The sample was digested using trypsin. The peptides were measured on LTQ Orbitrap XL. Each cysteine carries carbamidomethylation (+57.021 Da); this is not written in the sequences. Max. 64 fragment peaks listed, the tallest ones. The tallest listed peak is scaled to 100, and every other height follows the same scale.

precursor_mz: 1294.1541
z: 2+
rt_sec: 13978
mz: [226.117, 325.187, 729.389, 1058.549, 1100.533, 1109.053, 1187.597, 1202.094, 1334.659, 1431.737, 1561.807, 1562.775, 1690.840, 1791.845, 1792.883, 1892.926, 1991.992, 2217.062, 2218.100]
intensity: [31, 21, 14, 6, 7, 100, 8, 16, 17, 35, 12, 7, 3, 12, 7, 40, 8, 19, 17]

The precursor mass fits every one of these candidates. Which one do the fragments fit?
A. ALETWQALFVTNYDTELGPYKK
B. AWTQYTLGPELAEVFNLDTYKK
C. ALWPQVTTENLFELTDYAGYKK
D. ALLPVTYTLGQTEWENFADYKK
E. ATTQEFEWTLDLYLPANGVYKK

Answer C: ALWPQVTTENLFELTDYAGYKK.

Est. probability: 99%
Peak annotations: 1109.053 = y19^2+ | 1892.926 = y16 | 226.117 = internal-PQ | 325.187 = internal-PQV | 1334.659 = y11 | 1202.094 = y20^2+ | 729.389 = y6 | 1187.597 = y10 | 1991.992 = y17 | 1100.533 = y19-NH3^2+ | 1058.549 = y9 | 1690.840 = y14